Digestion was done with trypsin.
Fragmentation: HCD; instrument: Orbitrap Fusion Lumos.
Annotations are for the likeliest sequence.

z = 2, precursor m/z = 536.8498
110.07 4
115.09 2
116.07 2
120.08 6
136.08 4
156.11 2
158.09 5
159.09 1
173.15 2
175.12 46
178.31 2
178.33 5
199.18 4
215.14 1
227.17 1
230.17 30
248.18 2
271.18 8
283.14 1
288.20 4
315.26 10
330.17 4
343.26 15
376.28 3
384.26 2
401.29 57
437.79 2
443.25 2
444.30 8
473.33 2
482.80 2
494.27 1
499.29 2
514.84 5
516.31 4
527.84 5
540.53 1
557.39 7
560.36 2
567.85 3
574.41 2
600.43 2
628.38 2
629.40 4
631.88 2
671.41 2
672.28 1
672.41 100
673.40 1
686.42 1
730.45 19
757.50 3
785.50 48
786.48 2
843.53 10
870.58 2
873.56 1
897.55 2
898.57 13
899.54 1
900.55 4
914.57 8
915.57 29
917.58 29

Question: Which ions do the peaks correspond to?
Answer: y1 (175.12), y2 (288.20), y3 (401.29), y4 (516.31), y5 (629.40), y6 (730.45), b1 (343.26), b2 (444.30), b3 (557.39), b4 (672.41), b5 (785.50), y1-NH3 (158.09), y2-NH3 (271.18), y3-NH3 (384.26), y4-NH3 (499.29), a1 (315.26), a5 (757.50), precursor-H2O²⁺ (527.84), LI-CO internal (199.18), TL internal (215.14), LI internal (227.17), TLD internal (330.17), TLDL internal (443.25), intact tag (230.17)

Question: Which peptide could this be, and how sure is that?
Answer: (+229.16)-ITLDLIR (99%)